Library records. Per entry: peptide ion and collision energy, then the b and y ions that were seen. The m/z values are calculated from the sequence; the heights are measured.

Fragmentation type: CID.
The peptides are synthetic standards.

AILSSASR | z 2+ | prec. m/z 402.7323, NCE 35
175.119 22 y1+
185.128 42 b2+
254.130 2 y5++
262.151 5 y2+
298.213 23 b3+
310.672 17 y6++
333.188 8 y3+
367.214 11 y7++
385.245 39 b4+
420.220 22 y4+
472.277 4 b5+
507.252 44 y5+
543.314 2 b6+
620.336 100 y6+
630.346 2 b7+

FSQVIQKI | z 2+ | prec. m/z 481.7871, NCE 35
235.108 28 b2+
251.173 5 y4++
260.197 67 y2+
300.708 1 y5++
363.166 27 b3+
364.737 25 y6++
388.255 52 y3+
408.253 23 y7++
416.240 89 b7++
462.235 82 b4+
501.340 92 y4+
575.319 72 b5+
600.408 78 y5+
703.377 100 b6+
728.466 77 y6+
815.499 33 y7+
831.472 73 b7+

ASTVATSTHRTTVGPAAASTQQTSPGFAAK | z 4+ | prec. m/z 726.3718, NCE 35
289.187 5 y3+
389.708 2 y8++
436.255 5 y4+
453.738 5 y9++
489.923 2 b15+++
493.277 2 y5+
506.762 2 b10++
513.602 2 b16+++
517.767 7 y10++
537.281 7 b17+++
560.960 14 b18+++
568.291 9 y11++
590.330 51 y6+
607.810 5 b12++
611.807 23 y12++
618.309 37 b7+
623.654 7 b20+++
647.325 5 y13++
657.344 9 b13++
666.340 19 b21+++
677.362 47 y7+
683.024 7 y21+++
685.855 9 b14++
709.026 81 b22+++
719.357 7 b8+
742.708 47 b23+++
762.393 2 y23+++
766.889 23 y16++
769.900 9 b16++
771.719 14 b24+++
778.409 40 y8+
791.403 2 y24+++
805.418 30 b17++
823.077 5 b26+++
840.937 56 b18++
856.416 2 b9+
872.100 21 b27+++
881.788 5 y27+++
884.453 100 b19++
895.779 16 b28+++
906.468 30 y9+
915.470 2 y28+++
919.458 19 b29+++
934.977 33 b20++
945.981 2 y20++
999.006 30 b21++
1034.526 9 y10+
1063.035 7 b22++
1113.565 2 b11+
1157.075 7 b24++